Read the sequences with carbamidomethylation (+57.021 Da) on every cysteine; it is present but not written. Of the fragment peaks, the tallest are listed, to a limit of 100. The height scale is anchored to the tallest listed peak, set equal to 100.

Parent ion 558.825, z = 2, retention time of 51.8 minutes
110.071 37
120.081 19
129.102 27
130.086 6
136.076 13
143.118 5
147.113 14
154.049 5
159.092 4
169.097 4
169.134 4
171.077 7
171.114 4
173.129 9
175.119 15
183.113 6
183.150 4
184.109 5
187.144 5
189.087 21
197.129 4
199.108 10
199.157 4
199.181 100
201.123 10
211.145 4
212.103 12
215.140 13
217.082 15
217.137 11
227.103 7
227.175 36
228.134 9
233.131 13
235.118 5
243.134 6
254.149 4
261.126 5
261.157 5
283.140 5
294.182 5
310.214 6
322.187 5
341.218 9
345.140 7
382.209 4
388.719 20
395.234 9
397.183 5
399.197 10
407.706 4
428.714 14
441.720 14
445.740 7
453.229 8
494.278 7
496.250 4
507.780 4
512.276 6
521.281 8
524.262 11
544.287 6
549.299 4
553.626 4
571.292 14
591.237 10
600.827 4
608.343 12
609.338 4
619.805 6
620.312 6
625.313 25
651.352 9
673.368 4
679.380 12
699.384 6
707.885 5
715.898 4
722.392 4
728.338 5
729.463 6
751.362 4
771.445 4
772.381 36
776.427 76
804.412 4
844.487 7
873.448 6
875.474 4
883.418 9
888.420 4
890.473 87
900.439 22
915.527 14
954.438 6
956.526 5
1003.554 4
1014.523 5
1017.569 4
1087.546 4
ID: LINPANVTFK
ID confidence: high
Molecular formula: C52H85N13O14 | Calculated mass: 1115.6339 Da | Explained intensity: 42% | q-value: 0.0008 | Source protein: Acyl-protein thioesterase 1 (Lypla1, P97823) | Protein positions: 192-201 | Organism: Mus musculus | Precursor neutral mass: 1115.635 Da | Termini: one end was not made by the enzyme | Order not fixed by the main ion series: N6-V7
Fragment assignments: 199.181: a2, 890.473: y8, 776.427: y7, 227.175: b2, 129.102: y1-H2O, 388.719: y7++, 120.081: immonium F, 147.113: y1, 608.343: y5, 679.380: y6, 341.218: b3, 395.234: y3, 445.740: y8++, 130.086: y1-NH3, 873.448: y8-NH3, 294.182: y2, 283.140: internal NPA, 397.183: internal NPAN, 382.209: internal PANV, 1003.554: y9

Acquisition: The sample was sourced from Mus musculus. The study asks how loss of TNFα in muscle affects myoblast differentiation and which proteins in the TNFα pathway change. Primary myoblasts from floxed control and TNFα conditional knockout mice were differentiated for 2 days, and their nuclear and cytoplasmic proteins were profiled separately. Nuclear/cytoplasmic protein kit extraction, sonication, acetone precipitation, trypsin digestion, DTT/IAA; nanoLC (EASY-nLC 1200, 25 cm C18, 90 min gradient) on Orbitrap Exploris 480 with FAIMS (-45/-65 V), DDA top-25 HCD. Sample conditions: material: primary myoblasts; genotype: floxed control (Tnf flox); time: 2 days differentiation; extract: cytoplasmic protein fraction. The peptides come from proteins digested with trypsin. MS/MS on Orbitrap Exploris 480, fragmentation by HCD.